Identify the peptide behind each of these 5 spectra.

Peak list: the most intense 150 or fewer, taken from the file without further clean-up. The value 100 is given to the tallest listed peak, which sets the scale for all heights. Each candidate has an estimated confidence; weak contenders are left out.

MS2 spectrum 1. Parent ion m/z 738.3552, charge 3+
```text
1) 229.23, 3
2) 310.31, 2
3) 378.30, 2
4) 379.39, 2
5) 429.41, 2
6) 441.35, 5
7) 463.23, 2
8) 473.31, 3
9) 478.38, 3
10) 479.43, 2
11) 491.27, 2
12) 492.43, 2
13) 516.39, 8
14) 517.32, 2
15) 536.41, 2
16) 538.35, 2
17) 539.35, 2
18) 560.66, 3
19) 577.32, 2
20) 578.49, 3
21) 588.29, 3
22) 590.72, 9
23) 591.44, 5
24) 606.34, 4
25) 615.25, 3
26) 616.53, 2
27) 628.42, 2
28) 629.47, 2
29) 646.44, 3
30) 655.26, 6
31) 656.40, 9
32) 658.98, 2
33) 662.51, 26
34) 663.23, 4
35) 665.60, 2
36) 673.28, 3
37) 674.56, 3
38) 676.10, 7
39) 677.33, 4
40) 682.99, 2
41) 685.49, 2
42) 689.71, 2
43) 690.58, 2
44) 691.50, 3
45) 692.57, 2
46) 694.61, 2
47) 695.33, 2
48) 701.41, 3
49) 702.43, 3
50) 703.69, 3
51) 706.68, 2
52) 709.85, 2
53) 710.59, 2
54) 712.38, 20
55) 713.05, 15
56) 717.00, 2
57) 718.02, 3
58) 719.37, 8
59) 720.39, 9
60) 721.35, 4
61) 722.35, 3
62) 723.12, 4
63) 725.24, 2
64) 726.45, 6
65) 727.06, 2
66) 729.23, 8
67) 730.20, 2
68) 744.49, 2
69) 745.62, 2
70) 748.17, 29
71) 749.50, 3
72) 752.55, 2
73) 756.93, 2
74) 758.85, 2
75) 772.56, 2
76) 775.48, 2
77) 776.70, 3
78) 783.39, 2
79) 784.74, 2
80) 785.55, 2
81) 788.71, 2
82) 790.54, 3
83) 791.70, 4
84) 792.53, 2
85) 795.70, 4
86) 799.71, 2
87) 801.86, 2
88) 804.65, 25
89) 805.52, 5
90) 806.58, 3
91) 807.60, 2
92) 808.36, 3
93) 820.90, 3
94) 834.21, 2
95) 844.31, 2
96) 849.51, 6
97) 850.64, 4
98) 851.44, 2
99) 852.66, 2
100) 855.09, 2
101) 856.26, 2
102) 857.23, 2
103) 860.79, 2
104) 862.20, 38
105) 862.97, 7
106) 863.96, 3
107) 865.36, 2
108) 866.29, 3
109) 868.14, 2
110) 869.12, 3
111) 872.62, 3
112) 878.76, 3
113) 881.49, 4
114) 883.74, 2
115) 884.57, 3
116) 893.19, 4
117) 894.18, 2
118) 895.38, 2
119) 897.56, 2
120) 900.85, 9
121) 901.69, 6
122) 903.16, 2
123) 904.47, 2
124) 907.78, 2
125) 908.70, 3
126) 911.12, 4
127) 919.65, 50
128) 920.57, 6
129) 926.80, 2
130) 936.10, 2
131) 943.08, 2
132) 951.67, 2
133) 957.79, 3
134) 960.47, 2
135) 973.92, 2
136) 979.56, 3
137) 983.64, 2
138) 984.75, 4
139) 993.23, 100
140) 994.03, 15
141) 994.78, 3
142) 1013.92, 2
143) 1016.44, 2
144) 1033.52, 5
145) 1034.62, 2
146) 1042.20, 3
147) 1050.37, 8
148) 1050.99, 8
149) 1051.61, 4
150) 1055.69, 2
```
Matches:
1. LDFDDLANEWLHEVSPNAK - very high, 99%
Calculated monoisotopic mass: 2212.0437 Da
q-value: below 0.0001
Precursor neutral mass: 2212.044 Da
Fragment annotation:
- 491.27: b4
- 590.72: y10++
- 615.25: y6
- 662.51: y17+++
- 712.38: y12++
- 719.37: b6
- 748.17: y13++
- 804.65: y14++
- 862.20: y15++
- 881.49: y8
- 919.65: y16++
- 993.23: y17++
- 1033.52: b9
- 1034.62: b9 M+1

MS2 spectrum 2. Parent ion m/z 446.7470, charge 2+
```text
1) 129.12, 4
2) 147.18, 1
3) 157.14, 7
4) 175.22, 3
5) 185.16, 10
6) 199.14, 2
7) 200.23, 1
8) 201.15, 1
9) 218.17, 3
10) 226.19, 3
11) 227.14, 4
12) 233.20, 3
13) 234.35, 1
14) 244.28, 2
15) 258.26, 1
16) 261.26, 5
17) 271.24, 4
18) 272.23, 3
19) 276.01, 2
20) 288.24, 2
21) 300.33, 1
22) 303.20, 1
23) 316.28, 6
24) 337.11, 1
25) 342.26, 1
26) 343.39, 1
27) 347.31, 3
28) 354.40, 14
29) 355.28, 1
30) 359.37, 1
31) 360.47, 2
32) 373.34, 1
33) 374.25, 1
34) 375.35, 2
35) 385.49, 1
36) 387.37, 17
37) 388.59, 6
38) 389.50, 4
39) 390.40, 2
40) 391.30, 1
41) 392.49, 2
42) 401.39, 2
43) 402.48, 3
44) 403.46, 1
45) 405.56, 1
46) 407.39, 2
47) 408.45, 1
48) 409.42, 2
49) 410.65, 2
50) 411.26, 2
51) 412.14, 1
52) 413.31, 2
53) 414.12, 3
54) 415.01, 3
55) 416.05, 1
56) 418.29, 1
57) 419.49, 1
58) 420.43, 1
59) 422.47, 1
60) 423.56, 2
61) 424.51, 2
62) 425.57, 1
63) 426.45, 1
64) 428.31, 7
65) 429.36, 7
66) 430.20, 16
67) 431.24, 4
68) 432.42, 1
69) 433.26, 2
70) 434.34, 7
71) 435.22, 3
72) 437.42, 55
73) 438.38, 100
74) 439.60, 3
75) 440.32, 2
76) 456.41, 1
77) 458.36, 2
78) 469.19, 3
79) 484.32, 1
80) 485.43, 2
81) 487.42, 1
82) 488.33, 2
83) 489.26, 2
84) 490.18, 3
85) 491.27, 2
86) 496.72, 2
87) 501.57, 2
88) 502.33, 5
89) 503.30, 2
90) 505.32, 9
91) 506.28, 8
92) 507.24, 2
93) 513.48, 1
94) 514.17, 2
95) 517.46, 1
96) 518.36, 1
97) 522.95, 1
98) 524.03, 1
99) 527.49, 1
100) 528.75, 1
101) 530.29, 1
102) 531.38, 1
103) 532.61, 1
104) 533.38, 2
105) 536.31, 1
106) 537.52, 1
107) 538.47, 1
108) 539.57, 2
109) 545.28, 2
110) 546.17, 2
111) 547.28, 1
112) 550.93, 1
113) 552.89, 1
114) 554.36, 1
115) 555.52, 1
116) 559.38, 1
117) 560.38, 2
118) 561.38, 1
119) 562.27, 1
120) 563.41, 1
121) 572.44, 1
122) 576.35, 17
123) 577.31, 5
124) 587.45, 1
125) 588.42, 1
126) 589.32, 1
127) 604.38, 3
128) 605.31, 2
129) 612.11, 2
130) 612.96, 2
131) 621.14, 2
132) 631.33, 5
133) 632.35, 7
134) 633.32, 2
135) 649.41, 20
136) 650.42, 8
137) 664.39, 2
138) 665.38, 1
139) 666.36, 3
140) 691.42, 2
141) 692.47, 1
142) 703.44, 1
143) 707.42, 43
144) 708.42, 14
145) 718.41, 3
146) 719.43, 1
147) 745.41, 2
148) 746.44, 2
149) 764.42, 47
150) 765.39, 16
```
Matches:
1. KDFDVIR - very high, 99%
Calculated monoisotopic mass: 891.4814 Da
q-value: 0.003
Precursor neutral mass: 891.479 Da
Fragment annotation:
- 157.14: y1-H2O
- 175.22: y1
- 226.19: b2-H2O
- 227.14: b2-NH3
- 244.28: b2
- 271.24: y2-NH3
- 288.24: y2
- 387.37: y3
- 437.42: prec-H2O++
- 489.26: b4-NH3
- 502.33: y4
- 503.30: y4 M+1
- 506.28: b4
- 507.24: b4 M+1
- 632.35: y5-NH3
- 633.32: y5-NH3 M+1
- 649.41: y5
- 650.42: y5 M+1
- 718.41: b6
- 719.43: b6 M+1
- 764.42: y6
- 765.39: y6 M+1

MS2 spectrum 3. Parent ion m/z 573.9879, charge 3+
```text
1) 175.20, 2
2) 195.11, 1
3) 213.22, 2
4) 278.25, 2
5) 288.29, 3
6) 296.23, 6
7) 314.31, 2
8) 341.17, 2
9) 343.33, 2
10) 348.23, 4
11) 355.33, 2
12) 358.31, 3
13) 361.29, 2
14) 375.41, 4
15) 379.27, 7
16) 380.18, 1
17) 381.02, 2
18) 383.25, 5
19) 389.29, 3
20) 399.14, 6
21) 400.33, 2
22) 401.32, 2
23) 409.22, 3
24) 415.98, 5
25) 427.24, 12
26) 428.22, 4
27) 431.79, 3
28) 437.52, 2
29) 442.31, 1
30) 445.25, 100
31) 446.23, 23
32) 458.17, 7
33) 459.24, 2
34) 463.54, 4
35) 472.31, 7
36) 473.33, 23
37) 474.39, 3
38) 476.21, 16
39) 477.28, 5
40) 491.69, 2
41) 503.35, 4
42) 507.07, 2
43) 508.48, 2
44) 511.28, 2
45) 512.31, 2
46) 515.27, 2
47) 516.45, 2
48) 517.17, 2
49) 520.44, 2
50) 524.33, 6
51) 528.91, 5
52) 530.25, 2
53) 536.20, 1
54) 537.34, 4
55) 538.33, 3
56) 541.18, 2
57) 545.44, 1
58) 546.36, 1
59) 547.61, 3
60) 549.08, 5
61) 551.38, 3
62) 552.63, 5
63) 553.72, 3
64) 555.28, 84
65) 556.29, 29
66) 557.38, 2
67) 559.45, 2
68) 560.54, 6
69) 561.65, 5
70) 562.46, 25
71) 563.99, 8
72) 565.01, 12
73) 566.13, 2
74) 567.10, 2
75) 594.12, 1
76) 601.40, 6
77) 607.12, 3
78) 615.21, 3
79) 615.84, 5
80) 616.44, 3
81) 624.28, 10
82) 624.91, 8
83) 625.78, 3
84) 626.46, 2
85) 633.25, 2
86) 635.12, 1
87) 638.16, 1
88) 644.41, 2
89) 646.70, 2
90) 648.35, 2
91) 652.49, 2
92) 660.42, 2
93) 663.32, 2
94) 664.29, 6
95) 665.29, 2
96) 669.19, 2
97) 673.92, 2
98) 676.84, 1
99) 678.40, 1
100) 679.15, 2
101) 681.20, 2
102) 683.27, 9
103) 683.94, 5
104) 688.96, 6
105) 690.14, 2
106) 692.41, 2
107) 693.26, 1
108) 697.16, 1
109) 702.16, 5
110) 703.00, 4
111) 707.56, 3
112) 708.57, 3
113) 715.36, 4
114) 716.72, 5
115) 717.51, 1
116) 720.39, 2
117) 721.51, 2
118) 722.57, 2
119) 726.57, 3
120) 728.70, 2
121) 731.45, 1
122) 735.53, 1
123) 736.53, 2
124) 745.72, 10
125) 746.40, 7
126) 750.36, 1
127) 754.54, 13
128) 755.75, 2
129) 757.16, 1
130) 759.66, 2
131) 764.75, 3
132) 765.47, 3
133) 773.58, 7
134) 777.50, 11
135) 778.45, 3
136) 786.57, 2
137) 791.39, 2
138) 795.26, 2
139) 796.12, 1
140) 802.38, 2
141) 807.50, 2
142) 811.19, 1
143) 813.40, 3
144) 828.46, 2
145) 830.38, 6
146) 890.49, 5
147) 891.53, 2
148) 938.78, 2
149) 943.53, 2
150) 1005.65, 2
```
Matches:
1. VLNTHVIIDNQGQIR - very high, 99%
Calculated monoisotopic mass: 1718.9428 Da
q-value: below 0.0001
Precursor neutral mass: 1718.942 Da
Fragment annotation:
- 288.29: y2
- 473.33: y4
- 474.39: y4 M+1
- 601.40: y5
- 624.28: b11++
- 664.29: b6
- 665.29: b6 M+1
- 715.36: y6
- 745.72: y13-H2O++ or y13-NH3++
- 754.54: y13++
- 777.50: b7
- 778.45: b7 M+1
- 830.38: y7
- 890.49: b8
- 891.53: b8 M+1
- 943.53: y8
- 1005.65: b9

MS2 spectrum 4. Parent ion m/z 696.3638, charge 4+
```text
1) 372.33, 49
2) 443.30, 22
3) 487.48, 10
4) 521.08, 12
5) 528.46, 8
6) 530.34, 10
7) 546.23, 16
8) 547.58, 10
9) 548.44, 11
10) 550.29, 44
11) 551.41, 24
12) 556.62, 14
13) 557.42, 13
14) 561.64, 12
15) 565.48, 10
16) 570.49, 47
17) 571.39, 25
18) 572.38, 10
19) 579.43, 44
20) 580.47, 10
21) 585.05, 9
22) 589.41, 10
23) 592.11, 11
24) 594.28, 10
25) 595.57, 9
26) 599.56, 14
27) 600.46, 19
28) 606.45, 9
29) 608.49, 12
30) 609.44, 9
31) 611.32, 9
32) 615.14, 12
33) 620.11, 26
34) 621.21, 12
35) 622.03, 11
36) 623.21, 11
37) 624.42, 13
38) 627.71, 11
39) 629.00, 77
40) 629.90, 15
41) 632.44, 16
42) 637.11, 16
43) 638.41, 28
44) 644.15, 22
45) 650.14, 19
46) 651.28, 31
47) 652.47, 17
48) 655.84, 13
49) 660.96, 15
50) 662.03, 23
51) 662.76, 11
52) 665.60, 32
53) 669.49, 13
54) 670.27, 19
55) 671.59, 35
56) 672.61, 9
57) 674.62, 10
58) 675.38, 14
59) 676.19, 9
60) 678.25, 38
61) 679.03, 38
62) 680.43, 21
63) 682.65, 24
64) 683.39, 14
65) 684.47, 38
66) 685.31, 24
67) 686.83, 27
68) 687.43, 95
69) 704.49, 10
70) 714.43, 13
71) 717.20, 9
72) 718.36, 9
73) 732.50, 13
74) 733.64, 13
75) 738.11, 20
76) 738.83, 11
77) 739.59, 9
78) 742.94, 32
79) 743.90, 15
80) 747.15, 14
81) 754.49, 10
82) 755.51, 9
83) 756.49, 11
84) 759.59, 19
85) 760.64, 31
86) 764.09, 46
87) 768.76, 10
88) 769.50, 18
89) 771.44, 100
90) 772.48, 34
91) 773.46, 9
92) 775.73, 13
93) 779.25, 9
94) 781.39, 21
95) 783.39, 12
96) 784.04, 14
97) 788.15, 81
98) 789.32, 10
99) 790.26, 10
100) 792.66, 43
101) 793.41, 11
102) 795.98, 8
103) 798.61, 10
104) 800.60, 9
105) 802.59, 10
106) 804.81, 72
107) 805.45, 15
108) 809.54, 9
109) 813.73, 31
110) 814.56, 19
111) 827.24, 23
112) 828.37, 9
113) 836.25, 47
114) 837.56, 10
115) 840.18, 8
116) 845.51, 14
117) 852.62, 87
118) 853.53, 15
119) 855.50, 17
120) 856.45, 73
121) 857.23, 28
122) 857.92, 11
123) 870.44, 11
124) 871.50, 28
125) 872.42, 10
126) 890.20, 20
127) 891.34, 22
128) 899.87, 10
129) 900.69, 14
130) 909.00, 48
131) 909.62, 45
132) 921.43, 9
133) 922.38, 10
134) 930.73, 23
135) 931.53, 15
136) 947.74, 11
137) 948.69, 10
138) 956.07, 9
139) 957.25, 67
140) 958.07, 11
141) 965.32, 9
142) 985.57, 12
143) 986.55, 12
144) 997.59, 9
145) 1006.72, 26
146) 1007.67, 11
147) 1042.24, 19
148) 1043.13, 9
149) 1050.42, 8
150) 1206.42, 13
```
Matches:
1. GLATDNKEQTVVVEVSQNVAEQAPAGK - very high, 99%
Calculated monoisotopic mass: 2781.4145 Da
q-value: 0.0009
Precursor neutral mass: 2781.426 Da
Fragment annotation:
- 372.33: y4
- 443.30: y5
- 579.43: b11++
- 629.00: b12++
- 650.14: y13++
- 678.25: b13++
- 714.43: y14++
- 742.94: b14++
- 764.09: y15++
- 771.44: y8
- 772.48: y8 M+1
- 792.66: b15++
- 813.73: y16++
- 836.25: b16++
- 870.44: y9
- 957.25: b18++
- 1006.72: b19++
- 1042.24: y20++ or b20++

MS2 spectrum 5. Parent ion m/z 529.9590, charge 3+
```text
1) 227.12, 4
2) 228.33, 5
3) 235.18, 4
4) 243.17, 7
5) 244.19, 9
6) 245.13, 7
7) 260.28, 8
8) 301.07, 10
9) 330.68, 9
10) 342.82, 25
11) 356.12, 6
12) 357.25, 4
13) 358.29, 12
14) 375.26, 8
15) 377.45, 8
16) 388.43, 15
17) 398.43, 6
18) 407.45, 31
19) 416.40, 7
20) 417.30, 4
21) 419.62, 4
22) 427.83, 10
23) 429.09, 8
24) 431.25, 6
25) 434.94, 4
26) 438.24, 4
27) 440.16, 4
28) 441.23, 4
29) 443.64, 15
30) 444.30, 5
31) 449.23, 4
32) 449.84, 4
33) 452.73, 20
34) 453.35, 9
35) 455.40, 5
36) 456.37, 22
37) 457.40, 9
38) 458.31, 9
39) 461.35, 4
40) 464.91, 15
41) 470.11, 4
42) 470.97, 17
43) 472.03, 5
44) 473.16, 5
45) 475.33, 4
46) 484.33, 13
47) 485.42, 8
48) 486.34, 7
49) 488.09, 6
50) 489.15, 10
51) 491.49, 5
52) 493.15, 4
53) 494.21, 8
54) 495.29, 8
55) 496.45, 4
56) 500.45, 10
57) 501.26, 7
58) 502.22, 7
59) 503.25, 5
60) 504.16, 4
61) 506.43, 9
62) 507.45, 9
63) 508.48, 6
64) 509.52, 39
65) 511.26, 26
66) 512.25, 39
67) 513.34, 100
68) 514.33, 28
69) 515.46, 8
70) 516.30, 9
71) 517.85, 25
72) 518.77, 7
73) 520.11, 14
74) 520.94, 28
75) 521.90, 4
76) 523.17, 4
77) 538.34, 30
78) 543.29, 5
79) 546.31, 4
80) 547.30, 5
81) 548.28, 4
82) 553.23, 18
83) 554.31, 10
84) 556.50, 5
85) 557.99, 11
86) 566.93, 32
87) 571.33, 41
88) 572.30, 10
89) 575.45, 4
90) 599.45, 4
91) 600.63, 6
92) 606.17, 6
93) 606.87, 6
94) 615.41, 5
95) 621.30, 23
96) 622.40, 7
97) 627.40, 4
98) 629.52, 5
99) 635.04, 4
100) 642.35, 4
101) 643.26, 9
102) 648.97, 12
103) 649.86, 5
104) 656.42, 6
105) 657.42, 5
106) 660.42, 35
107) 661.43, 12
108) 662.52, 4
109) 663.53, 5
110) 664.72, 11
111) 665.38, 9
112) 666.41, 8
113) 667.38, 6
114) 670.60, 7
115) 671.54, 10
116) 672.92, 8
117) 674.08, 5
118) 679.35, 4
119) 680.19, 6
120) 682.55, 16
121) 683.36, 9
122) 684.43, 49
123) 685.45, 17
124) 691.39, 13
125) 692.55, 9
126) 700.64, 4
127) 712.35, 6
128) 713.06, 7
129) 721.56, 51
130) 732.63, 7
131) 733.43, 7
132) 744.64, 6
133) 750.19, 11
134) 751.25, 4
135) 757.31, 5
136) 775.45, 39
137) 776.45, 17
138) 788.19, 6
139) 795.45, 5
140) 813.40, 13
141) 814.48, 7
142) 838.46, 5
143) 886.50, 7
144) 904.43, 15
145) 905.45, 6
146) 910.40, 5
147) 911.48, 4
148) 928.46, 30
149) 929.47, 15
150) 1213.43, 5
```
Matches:
1. QIDTILEDFGPVLK - very high, 99%
Calculated monoisotopic mass: 1586.8556 Da
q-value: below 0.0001
Species: Magallana gigas
Precursor neutral mass: 1586.855 Da
Fragment annotation:
- 260.28: y2
- 330.68: y6++
- 388.43: y7++
- 407.45: b7++
- 441.23: b4-NH3
- 452.73: y8++
- 456.37: y4
- 457.40: y4 M+1
- 464.91: b8++
- 500.45: y9-H2O++
- 509.52: y9++
- 513.34: y5
- 514.33: y5 M+1
- 538.34: b9++
- 557.99: b10-H2O++
- 566.93: b10++
- 571.33: b5
- 572.30: b5 M+1
- 660.42: y6
- 661.43: y6 M+1
- 684.43: b6
- 685.45: b6 M+1
- 721.56: b13++
- 775.45: y7
- 776.45: y7 M+1
- 813.40: b7
- 814.48: b7 M+1
- 904.43: y8
- 905.45: y8 M+1
- 928.46: b8
- 929.47: b8 M+1

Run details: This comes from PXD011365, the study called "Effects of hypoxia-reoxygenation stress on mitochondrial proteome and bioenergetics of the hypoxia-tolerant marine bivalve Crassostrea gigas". Taxon: Magallana gigas. The peptides result from digestion with trypsin. Fragments were measured at unit resolution, so match them within 0.5 m/z.